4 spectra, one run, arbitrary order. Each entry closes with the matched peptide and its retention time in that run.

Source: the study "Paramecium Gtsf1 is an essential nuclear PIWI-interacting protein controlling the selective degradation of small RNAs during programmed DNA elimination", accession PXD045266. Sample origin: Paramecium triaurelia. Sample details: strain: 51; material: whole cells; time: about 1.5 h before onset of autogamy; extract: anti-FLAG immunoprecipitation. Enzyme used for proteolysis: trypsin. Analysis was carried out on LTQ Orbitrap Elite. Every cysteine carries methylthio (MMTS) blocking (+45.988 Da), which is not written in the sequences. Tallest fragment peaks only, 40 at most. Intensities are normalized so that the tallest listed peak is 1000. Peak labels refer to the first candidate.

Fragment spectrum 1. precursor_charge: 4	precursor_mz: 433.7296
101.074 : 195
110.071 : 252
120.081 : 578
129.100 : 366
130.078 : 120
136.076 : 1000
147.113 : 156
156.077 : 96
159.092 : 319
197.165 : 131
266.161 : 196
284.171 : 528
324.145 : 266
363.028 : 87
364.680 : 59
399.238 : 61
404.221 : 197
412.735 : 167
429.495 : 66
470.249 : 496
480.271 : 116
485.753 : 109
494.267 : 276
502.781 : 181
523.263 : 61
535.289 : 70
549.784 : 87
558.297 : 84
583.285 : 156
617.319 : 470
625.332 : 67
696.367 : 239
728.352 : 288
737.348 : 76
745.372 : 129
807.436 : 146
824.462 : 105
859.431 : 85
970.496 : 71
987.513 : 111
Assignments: y1 at 147.11, y2 at 284.17, y3 at 470.25, y4 at 617.32, y5 at 745.37, b7 at 824.46, b7++ at 412.74, b8++ at 494.27, b9++ at 558.30, y2-H2O at 266.16, y5-NH3 at 728.35, y5-NH3++ at 364.68, y11-NH3++ at 737.35, b7-NH3 at 807.44, b7-NH3++ at 404.22, b8-NH3 at 970.50, b8-NH3++ at 485.75, b9-NH3++ at 549.78, int. WH at 324.15, int. IER at 399.24, immonium H at 110.07, immonium F at 120.08, immonium Y at 136.08, immonium W at 159.09
Candidates:
1. KIERPEAYQFWHK - confident, 99%
RT (min): 49.3

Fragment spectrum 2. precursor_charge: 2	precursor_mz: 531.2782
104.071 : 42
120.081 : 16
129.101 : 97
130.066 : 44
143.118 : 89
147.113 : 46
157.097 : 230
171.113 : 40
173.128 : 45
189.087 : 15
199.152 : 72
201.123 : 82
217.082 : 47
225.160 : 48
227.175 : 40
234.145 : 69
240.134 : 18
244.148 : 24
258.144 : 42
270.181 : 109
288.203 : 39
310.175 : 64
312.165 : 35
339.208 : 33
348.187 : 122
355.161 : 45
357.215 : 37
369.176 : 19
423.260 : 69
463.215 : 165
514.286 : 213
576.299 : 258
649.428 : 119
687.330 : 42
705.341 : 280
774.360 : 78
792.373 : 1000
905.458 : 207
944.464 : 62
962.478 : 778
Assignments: y1 at 147.11, y2 at 234.15, y3 at 348.19, y4 at 463.22, y5 at 576.30, y6 at 705.34, y7 at 792.37, y8 at 905.46, y9 at 962.48, b2 at 157.10, b3 at 270.18, b4 at 357.22, y6-H2O at 687.33, y7-H2O at 774.36, y9-H2O at 944.46, a2 at 129.10, int. GL-CO at 143.12, int. GL at 171.11, int. LS-CO at 173.13, int. SE-CO at 189.09, int. LS at 201.12, int. SE at 217.08, int. GLS-H2O at 240.13, int. GLS at 258.14
Candidates:
1. VGLSELDNSK - confident, 99%
RT (min): 45.7

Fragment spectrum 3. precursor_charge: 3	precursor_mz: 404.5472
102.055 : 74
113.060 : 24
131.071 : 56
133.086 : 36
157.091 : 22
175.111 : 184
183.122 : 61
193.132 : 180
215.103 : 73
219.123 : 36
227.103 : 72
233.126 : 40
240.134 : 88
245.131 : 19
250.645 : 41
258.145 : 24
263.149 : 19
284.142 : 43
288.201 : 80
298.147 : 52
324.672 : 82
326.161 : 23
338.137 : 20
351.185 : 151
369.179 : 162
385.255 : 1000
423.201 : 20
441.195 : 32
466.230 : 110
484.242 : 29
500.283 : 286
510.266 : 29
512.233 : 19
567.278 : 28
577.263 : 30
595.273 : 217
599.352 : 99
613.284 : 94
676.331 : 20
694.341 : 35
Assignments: y2 at 288.20, y3 at 385.26, y3++ at 193.13, y4 at 500.28, y4++ at 250.65, y5 at 599.35, b2 at 258.15, b4 at 484.24, b5 at 613.28, b2-H2O at 240.13, b3-H2O at 369.18, b4-H2O at 466.23, b5-H2O at 595.27, b6-H2O at 694.34, a1 at 102.06, int. VD at 215.10, int. EP at 227.10, int. PEVD at 441.20
Candidates:
1. EKEPEVDPLR - confident, 99%
RT (min): 40.0

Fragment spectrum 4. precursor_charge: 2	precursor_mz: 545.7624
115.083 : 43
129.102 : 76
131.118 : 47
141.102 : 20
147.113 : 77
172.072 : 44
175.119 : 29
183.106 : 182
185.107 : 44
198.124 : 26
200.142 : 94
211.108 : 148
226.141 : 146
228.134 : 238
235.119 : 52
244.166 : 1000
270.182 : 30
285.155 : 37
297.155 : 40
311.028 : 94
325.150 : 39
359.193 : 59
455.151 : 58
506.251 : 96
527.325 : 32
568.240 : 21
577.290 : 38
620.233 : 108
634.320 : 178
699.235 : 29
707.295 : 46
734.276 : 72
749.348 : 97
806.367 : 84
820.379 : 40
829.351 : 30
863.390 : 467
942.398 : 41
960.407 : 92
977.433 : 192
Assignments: y1 at 147.11, y2 at 244.17, y3 at 359.19, y6 at 634.32, y7 at 749.35, y8 at 806.37, y9 at 863.39, y10 at 977.43, b2 at 228.13, b3 at 285.16, y1-H2O at 129.10, y10-NH3 at 960.41, b2-NH3 at 211.11, b4-NH3 at 325.15, b7-NH3 at 568.24, b9-H2O at 829.35, a2 at 200.14, int. NG at 172.07
Candidates:
1. LNGGDGAFDPK - confident, 99%
RT (min): 37.2